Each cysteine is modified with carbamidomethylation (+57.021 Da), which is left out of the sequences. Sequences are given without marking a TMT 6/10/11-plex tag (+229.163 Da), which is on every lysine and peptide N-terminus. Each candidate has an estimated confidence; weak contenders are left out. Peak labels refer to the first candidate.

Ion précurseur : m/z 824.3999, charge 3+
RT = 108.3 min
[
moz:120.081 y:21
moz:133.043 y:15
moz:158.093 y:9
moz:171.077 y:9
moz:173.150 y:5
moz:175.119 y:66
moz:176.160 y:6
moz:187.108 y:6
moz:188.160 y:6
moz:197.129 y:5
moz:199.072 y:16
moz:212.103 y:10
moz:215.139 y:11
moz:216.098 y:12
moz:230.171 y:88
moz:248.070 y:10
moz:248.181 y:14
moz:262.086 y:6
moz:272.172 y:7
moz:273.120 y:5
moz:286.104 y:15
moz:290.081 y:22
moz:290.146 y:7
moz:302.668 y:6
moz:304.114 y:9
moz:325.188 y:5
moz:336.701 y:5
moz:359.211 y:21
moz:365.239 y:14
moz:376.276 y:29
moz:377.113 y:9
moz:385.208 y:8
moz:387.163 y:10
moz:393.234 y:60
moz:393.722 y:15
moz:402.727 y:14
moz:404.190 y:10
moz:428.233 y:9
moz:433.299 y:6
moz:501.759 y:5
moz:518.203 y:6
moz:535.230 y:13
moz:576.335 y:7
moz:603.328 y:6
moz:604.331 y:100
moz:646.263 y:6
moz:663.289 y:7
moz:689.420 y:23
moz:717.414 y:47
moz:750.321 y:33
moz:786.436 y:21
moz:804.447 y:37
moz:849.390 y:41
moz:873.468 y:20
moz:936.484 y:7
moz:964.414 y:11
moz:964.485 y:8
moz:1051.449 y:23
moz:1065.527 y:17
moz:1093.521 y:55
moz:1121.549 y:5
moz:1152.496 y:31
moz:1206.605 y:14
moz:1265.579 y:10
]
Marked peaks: 175.119 -> y1 +R; 290.146 -> y2 +D; 404.190 -> y3 +N; 535.230 -> y4 +M; 663.289 -> y5 +Q; 750.321 -> y6 +S; 849.390 -> y7 +V; 964.414 -> y8 +D; 1051.449 -> y9 +S; 1152.496 -> y10 +T; 1265.579 -> y11 +L; 393.234 -> b1 +Y; 604.331 -> b3 +PN; 717.414 -> b4 +I; 804.447 -> b5 +S; 964.485 -> b6 +C; 1093.521 -> b7 +E; 1206.605 -> b8 +L; 158.093 -> y1-NH3; 273.120 -> y2-NH3; 387.163 -> y3-NH3; 518.203 -> y4-NH3; 646.263 -> y5-NH3; 786.436 -> b5-H2O; 365.239 -> a1; 576.335 -> a3; 689.420 -> a4; 936.484 -> a6; 1065.527 -> a7; 187.108 -> internal VS; 197.129 -> internal LT-H2O; 212.103 -> internal PN; 215.139 -> internal LT; 216.098 -> internal SQ; 248.070 -> internal SC; 262.086 -> internal CE-CO; 286.104 -> internal TSD-H2O; 290.081 -> internal CE; 304.114 -> internal TSD; 325.188 -> internal PNI; 377.113 -> internal SCE; 133.043 -> imm C(cam); 230.171 -> cleaved tag
Match: YPNISCELLTSDVSQMNDR (very high, 99%)
PTMs: only the fixed ones; Theoretical neutral mass: 2470.1671 Da; Matched intensity: 80%; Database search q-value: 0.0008; Source protein: Serine/threonine-protein phosphatase 6 regulatory subunit 3 (Ppp6r3, Q922D4); Position in protein: 77-95; Taxon: Mus musculus; Observed mass: 2470.178 Da; Order taken from the database: P2-N3

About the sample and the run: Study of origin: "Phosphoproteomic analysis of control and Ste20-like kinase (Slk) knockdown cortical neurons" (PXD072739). Species of origin: Mus musculus. The study asks which phosphorylation sites in mouse cortical neurons depend on the kinase SLK. Cultured neurons were transduced with control or shRNA against Slk lentivirus (5 replicates each), TMT10plex-labelled, combined, phospho-enriched and fractionated, so each run holds all conditions mixed. The protease used was trypsin. For these measurements the instrument was Q Exactive and fragmentation was done by HCD.